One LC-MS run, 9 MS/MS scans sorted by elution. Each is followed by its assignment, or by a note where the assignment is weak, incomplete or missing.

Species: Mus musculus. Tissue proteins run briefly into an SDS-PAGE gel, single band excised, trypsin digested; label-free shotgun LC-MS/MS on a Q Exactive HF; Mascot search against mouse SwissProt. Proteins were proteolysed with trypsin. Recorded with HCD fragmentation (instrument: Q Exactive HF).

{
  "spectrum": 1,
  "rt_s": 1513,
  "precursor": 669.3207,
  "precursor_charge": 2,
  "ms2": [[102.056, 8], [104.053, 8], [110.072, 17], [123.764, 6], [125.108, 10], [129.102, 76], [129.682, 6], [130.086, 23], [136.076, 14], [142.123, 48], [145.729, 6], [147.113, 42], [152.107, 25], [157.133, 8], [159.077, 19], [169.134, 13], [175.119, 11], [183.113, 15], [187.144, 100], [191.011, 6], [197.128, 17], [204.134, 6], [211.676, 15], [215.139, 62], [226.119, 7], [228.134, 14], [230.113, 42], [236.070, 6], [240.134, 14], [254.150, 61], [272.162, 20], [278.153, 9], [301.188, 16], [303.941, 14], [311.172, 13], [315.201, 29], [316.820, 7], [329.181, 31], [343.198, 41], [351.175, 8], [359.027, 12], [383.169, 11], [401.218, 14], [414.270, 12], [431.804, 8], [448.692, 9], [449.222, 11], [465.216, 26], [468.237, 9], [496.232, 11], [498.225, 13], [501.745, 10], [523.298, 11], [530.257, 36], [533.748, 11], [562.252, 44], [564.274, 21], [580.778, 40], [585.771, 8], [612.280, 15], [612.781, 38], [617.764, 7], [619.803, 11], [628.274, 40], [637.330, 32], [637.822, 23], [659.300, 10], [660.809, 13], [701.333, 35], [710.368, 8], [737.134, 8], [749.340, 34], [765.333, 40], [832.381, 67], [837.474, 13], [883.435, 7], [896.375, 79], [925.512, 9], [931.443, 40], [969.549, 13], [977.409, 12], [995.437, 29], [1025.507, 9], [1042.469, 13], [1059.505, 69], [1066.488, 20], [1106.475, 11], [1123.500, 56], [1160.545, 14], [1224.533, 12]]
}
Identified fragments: 147.113 -> y1+ +K, 465.216 -> y4+ +GNM[+15.9949], 628.274 -> y5+ +Y, 765.333 -> y6+ +H, 383.169 -> y6++, 896.375 -> y7+ +M, 448.692 -> y7++, 995.437 -> y8+ +V, 498.225 -> y8++, 1066.488 -> y9+ +A, 533.748 -> y9++, 1123.500 -> y10+ +G, 562.252 -> y10++, 1224.533 -> y11+ +T, 612.781 -> y11++, 215.139 -> b2+ +LT, 272.162 -> b3+ +G, 343.198 -> b4+ +A, 710.368 -> b7+ +VMH, 129.102 -> y1-H2O+, 130.086 -> y1-NH3+, 564.274 -> y5-CH4SO+, 701.333 -> y6-CH4SO+, 351.175 -> y6-CH4SO++, 832.381 -> y7-CH4SO+, 931.443 -> y8-CH4SO+, 501.745 -> y9-CH4SO++, 1059.505 -> y10-CH4SO+, 1106.475 -> y10-NH3+, 530.257 -> y10-CH4SO++, 1160.545 -> y11-CH4SO+, 580.778 -> y11-CH4SO++, 197.128 -> b2-H2O+, 254.150 -> b3-H2O+, 187.144 -> a2+, 315.201 -> a4+, 660.809 -> precursor-NH3++, 159.077 -> int(TG), 228.134 -> int(GAV), 230.113 -> int(TGA), 329.181 -> int(TGAV), 104.053 -> M immonium, 110.072 -> H immonium, 136.076 -> Y immonium
Call: LTGAVMHYGNM[+15.9949]K
Estimated confidence: 90%
Alternatives: LTGAVM[+15.9949]HYGNMK (5%)
Chemical formula: C57H92N16O17S2; Monoisotopic mass: 1336.6268 Da; Precursor error: +0.1 ppm

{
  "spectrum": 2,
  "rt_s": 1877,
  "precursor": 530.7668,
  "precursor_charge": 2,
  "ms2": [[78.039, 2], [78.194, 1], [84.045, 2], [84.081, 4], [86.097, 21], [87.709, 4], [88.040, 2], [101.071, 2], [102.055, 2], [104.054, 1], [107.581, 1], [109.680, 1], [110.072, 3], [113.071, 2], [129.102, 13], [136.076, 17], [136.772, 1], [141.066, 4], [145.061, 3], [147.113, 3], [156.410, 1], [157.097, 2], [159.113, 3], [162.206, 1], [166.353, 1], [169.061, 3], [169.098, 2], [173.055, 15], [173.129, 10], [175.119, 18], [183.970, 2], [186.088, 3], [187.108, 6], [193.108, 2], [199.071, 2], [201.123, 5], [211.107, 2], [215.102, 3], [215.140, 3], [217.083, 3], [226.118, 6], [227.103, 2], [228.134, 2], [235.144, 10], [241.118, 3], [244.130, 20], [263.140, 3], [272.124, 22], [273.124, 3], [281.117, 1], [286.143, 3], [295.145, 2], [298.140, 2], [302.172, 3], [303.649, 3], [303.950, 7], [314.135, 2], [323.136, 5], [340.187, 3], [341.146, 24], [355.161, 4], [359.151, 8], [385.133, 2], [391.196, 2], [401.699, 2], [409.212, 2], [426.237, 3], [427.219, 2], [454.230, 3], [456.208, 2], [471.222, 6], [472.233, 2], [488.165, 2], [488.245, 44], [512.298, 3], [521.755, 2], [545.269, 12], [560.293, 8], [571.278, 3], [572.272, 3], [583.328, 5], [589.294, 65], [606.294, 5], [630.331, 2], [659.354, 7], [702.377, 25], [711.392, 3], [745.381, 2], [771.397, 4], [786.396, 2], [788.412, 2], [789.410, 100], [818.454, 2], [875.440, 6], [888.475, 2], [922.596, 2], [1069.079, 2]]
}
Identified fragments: 175.119 -> y1+ +R, 391.196 -> y3+ +SE, 488.245 -> y4+ +P, 589.294 -> y5+ +T, 702.377 -> y6+ +I, 789.410 -> y7+ +S, 888.475 -> y8+ +V, 173.055 -> b2+ +DG, 272.124 -> b3+ +V, 359.151 -> b4+ +S, 471.222 -> y4-NH3+, 571.278 -> y5-H2O+, 572.272 -> y5-NH3+, 286.143 -> y5-H2O++, 771.397 -> y7-H2O+, 341.146 -> b4-H2O+, 454.230 -> b5-H2O+, 88.040 -> a1+, 145.061 -> a2+, 244.130 -> a3+, 129.102 -> int(GV-CO), 157.097 -> int(GV), 159.113 -> int(VS-CO), 169.098 -> int(VS-H2O), 173.129 -> int(SI-CO), 187.108 -> int(VS), 199.071 -> int(SE-H2O), 201.123 -> int(SI), 215.140 -> int(IT), 217.083 -> int(SE), 302.172 -> int(SIT), 314.135 -> int(PSE), 84.045 -> E-H2O immonium, 86.097 -> L/I immonium, 102.055 -> E immonium
Call: DGVSITPSER
Estimated confidence: 99%
Alternatives: none
Chemical formula: C43H73N13O18; Monoisotopic mass: 1059.5197 Da; Precursor error: -0.6 ppm

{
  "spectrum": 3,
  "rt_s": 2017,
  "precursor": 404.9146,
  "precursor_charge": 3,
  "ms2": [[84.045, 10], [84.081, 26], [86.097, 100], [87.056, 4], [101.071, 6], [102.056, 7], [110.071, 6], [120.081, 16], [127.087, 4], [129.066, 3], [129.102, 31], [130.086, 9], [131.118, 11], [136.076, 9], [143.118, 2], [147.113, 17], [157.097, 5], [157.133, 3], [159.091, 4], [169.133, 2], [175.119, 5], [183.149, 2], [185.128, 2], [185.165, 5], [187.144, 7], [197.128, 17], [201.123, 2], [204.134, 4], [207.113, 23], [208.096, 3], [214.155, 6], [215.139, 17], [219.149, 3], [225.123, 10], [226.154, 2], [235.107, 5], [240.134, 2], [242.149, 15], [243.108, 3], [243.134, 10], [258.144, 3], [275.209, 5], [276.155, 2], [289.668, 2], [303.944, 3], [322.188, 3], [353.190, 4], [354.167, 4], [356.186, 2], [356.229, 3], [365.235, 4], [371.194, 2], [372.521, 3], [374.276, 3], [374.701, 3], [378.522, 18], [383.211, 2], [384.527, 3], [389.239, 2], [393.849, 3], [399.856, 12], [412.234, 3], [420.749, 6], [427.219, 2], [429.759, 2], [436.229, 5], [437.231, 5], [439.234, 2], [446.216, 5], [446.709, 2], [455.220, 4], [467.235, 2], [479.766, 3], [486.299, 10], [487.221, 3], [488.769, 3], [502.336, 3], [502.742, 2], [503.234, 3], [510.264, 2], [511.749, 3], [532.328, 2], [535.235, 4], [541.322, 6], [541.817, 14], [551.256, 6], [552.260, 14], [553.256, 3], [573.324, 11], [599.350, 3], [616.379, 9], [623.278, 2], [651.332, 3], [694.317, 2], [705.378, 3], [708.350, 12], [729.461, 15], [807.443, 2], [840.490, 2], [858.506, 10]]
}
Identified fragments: 147.113 -> y1+ +K, 729.461 -> y6+, 365.235 -> y6++, 858.506 -> y7+ +E, 429.759 -> y7++, 486.299 -> y8++ +L, 242.149 -> b2+ +LQ, 356.229 -> b6++, 129.102 -> y1-H2O+, 130.086 -> y1-NH3+, 840.490 -> y7-H2O+, 420.749 -> y7-H2O++, 541.322 -> y9-H2O++, 541.817 -> y9-NH3++, 225.123 -> b2-NH3+, 214.155 -> a2+, 371.194 -> int(QLE), 84.045 -> E-H2O immonium, 84.081 -> K-NH3 immonium, 86.097 -> L/I immonium, 87.056 -> N immonium, 101.071 -> Q immonium, 102.056 -> E immonium
Call: LQLEKVNQLK
Estimated confidence: 40%
Alternatives: LLQEKVNQLK (30%)

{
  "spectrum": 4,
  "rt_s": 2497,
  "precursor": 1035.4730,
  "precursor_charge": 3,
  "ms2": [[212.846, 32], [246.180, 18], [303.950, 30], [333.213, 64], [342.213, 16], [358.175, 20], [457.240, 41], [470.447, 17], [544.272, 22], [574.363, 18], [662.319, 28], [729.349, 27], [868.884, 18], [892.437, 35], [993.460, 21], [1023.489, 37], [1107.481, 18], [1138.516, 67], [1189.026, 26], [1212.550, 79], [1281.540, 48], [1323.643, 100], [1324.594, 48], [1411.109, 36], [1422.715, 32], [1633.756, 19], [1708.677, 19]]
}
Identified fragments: 246.180 -> y2+ +VK, 333.213 -> y3+ +S, 574.363 -> y5+ +QL, 1023.489 -> y9+, 1138.516 -> y10+ +D, 1323.643 -> y12+ +GK, 662.319 -> y12++, 1422.715 -> y13+ +V, 1324.594 -> y24++, 342.213 -> b4+, 457.240 -> b5+ +D, 544.272 -> b6+ +S, 729.349 -> b8+ +GQ, 993.460 -> b10+ +YT, 1281.540 -> b12+ +C[+57.0215]Q, 1633.756 -> y15-H2O+
Call: VGKGDSGQYTC[+57.0215]QATNDVGKDMC[+57.0215]SAQLSVK
Estimated confidence: 90%
Alternatives: none
Chemical formula: C125H206N38O48S3; Monoisotopic mass: 3103.4009 Da; Precursor error: -1.2 ppm

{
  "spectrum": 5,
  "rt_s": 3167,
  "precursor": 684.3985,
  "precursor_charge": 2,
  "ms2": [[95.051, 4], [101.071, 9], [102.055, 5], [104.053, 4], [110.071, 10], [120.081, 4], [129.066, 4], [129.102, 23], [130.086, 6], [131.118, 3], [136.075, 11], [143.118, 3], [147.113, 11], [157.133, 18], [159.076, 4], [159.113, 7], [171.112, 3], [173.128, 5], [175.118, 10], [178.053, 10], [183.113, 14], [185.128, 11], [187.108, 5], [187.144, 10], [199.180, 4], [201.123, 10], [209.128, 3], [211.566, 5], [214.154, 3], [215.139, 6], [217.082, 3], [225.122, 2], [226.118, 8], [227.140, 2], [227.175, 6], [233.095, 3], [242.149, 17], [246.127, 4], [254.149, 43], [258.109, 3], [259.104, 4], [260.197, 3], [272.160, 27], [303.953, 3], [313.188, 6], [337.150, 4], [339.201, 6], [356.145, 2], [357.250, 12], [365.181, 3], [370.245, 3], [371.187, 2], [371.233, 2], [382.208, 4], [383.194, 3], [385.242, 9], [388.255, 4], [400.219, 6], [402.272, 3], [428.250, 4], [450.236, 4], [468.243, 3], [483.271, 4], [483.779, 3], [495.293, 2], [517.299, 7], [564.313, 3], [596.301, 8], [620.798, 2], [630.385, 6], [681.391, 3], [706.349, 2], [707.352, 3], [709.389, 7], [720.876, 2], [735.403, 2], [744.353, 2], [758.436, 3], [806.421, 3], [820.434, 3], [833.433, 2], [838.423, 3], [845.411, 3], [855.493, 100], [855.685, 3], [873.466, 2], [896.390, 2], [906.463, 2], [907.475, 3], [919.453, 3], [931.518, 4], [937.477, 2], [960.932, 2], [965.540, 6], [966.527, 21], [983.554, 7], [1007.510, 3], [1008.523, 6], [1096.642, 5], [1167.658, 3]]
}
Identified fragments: 147.113 -> y1+ +K, 260.197 -> y2+ +L, 388.255 -> y3+ +Q, 517.299 -> y4+ +E, 630.385 -> y5+ +I, 758.436 -> y6+ +Q, 855.493 -> y7+ +P, 428.250 -> y7++, 983.554 -> y8+ +Q, 1096.642 -> y9+ +L, 1167.658 -> y10+ +A, 201.123 -> b2+ +LS, 272.160 -> b3+ +A, 385.242 -> b4+ +L, 129.102 -> y1-H2O+, 130.086 -> y1-NH3+, 370.245 -> y3-H2O+, 371.233 -> y3-NH3+, 965.540 -> y8-H2O+, 966.527 -> y8-NH3+, 483.271 -> y8-H2O++, 183.113 -> b2-H2O+, 254.149 -> b3-H2O+, 495.293 -> b5-H2O+, 173.128 -> a2+, 357.250 -> a4+, 157.133 -> int(AL-CO), 159.076 -> int(SA), 185.128 -> int(AL), 214.154 -> int(LQ-CO), 226.118 -> int(QP), 242.149 -> int(LQ), 258.109 -> int(EQ), 313.188 -> int(ALQ), 339.201 -> int(LQP), 400.219 -> int(SALQ), 468.243 -> int(PQIE), 596.301 -> int(PQIEQ), 709.389 -> int(PQIEQL), 101.071 -> Q immonium, 102.055 -> E immonium
Call: LSALQPQIEQLK
Estimated confidence: 99%
Alternatives: none
Chemical formula: C61H106N16O19; Monoisotopic mass: 1366.7820 Da; Precursor error: +0.3 ppm

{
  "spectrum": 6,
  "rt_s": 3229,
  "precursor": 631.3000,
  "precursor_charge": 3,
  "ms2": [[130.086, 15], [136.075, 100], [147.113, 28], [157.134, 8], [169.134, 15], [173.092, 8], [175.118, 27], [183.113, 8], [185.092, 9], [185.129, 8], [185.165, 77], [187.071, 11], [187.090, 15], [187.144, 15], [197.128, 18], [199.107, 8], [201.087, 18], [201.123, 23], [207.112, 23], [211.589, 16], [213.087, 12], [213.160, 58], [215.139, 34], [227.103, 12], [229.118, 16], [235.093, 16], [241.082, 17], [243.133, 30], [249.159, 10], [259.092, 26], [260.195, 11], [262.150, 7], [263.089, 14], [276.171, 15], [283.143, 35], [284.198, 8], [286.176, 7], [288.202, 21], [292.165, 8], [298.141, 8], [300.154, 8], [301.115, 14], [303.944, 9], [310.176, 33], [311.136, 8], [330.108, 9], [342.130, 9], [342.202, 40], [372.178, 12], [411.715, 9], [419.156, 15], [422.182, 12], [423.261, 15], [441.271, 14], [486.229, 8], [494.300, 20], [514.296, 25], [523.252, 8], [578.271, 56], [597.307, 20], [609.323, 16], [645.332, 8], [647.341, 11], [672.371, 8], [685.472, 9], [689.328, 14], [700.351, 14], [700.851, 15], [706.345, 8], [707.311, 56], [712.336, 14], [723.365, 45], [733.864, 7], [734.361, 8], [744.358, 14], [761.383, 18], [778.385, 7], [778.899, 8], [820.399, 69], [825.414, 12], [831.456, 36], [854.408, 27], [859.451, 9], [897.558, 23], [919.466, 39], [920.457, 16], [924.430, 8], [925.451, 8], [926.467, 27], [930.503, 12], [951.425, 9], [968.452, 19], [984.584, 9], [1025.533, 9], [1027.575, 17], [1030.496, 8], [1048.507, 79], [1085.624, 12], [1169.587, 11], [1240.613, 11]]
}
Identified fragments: 175.118 -> y1+ +R, 288.202 -> y2+ +L, 597.307 -> y5+ +GHD, 712.336 -> y6+ +D, 825.414 -> y7+ +L, 926.467 -> y8+ +T, 1025.533 -> y9+ +V, 1169.587 -> y11+ +GS, 1240.613 -> y12+ +A, 733.864 -> y14++ +PE, 311.136 -> b2+ +FY, 283.143 -> a2+, 136.075 -> Y immonium, 734.361 -> y14++ isotope
Call: FYDPEAGSVTLDGHDLR
Estimated confidence: 99%
Alternatives: none
Chemical formula: C83H122N22O29; Monoisotopic mass: 1890.8748 Da; Precursor error: +1.8 ppm
Probably mixed in: FKLEENYNMNDALYK, 3+, precursor 631.30. Ions: 147.113 -> y1+, 276.171 -> b2+, 310.176 -> y2+, 423.261 -> y3+, 609.323 -> y5+, 647.341 -> b5+, 723.365 -> y6+, 761.383 -> b6+, 854.408 -> y7+, 968.452 -> y8+

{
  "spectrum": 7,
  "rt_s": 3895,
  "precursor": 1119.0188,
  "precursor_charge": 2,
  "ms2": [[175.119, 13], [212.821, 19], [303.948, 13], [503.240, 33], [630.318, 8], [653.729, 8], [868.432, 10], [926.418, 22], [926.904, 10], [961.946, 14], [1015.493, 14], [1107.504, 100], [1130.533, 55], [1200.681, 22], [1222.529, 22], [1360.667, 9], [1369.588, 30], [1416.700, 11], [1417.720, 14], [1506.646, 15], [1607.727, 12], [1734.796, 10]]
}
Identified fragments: 175.119 -> y1+ +R, 503.240 -> y4+ +PAC[+57.0215], 1107.504 -> y9+, 1222.529 -> y10+ +D, 1369.588 -> y11+ +F, 1506.646 -> y12+ +H, 1607.727 -> y13+ +T, 926.418 -> y15++ +PF, 961.946 -> y16++ +A, 630.318 -> b6+, 868.432 -> b8+ +TH, 1015.493 -> b9+ +F, 1130.533 -> b10+ +D, 1734.796 -> b15+
Call: GKEAPFTHFDPSC[+57.0215]LFPAC[+57.0215]R
Estimated confidence: 99%
Alternatives: none
Chemical formula: C100H145N27O28S2; Monoisotopic mass: 2236.0194 Da; Precursor error: +1.6 ppm

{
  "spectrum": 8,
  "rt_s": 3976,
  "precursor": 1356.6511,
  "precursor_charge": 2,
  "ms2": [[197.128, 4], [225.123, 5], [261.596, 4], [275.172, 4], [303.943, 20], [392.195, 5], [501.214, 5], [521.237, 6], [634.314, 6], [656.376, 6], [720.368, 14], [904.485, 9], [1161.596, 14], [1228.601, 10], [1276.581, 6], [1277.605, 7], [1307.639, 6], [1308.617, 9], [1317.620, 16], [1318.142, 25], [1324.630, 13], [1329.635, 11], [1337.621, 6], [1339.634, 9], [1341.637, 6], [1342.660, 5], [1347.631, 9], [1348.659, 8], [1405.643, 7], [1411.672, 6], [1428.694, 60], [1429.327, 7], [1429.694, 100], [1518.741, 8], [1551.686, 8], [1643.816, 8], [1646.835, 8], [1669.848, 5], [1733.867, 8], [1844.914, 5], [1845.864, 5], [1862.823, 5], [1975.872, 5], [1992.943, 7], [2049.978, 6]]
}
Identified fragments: 275.172 -> y2+ +QK, 720.368 -> y6+, 904.485 -> y8+ +AL, 1161.596 -> y10+ +EQ, 1405.643 -> y12+ +ED, 1518.741 -> y13+ +I, 1646.835 -> y14+ +K, 1733.867 -> y15+ +S, 1307.639 -> b11+, 1551.686 -> b13+ +ED, 1992.943 -> b17+, 2049.978 -> b18+ +G, 1844.914 -> y16-NH3+, 1862.823 -> b16-NH3+, 1975.872 -> b17-NH3+, 1347.631 -> precursor-H2O++
Call: EFEMSNLQSKIEDEQALGM[+15.9949]QLQK
Estimated confidence: 90%
Alternatives: none
Chemical formula: C114H186N30O42S2; Monoisotopic mass: 2711.2782 Da; Precursor error: +3.5 ppm

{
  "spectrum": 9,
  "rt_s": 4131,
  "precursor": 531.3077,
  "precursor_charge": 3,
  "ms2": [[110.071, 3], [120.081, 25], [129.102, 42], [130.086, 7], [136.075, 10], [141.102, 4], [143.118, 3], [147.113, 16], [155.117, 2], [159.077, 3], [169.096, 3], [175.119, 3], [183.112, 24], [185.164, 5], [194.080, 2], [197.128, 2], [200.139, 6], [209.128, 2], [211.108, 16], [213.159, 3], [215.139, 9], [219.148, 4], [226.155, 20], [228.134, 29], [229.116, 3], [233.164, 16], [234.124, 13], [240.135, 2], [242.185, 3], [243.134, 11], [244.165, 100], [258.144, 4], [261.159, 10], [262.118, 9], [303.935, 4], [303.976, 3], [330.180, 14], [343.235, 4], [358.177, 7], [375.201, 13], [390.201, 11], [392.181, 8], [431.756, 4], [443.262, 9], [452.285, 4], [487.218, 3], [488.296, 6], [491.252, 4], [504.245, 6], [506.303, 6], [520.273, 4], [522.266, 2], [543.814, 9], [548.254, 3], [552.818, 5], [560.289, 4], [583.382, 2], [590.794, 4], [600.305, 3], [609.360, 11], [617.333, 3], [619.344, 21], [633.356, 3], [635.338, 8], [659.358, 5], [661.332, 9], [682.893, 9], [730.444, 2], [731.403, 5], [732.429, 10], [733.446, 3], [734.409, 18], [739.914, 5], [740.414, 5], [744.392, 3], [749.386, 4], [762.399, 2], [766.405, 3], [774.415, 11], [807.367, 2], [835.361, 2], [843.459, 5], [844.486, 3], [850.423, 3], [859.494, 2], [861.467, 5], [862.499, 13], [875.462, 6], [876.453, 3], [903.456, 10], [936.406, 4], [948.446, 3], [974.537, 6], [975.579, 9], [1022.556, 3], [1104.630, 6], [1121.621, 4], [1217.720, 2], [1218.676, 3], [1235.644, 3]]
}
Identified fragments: 147.113 -> y1+ +K, 244.165 -> y2+ +P, 343.235 -> y3+ +V, 506.303 -> y4+ +Y, 635.338 -> y5+ +E, 734.409 -> y6+ +V, 862.499 -> y7+ +K, 431.756 -> y7++, 975.579 -> y8+ +I, 1104.630 -> y9+ +E, 552.818 -> y9++, 1217.720 -> y10+ +L, 609.360 -> y10++, 682.893 -> y11++ +F, 739.914 -> y12++ +N, 228.134 -> b2+ +LN, 375.201 -> b3+ +F, 617.333 -> b5+ +LE, 543.814 -> b9++, 129.102 -> y1-H2O+, 130.086 -> y1-NH3+, 226.155 -> y2-H2O+, 844.486 -> y7-H2O+, 731.403 -> y12-NH3++, 211.108 -> b2-NH3+, 358.177 -> b3-NH3+, 600.305 -> b5-NH3+, 200.139 -> a2+, 197.128 -> int(VP), 215.139 -> int(LE-CO), 229.116 -> int(VE), 233.164 -> int(FL-CO), 234.124 -> int(NF-CO), 242.185 -> int(IK), 243.134 -> int(LE), 261.159 -> int(FL), 262.118 -> int(NF), 390.201 -> int(FLE), 392.181 -> int(VEY), 491.252 -> int(VEYV), 504.245 -> int(NFLE), 520.273 -> int(KVEY), 120.081 -> F immonium, 136.075 -> Y immonium, 740.414 -> y12++ isotope
Call: LNFLEIKVEYVPK
Estimated confidence: 99%
Alternatives: none
Chemical formula: C77H122N16O20; Monoisotopic mass: 1590.9021 Da; Precursor error: -0.5 ppm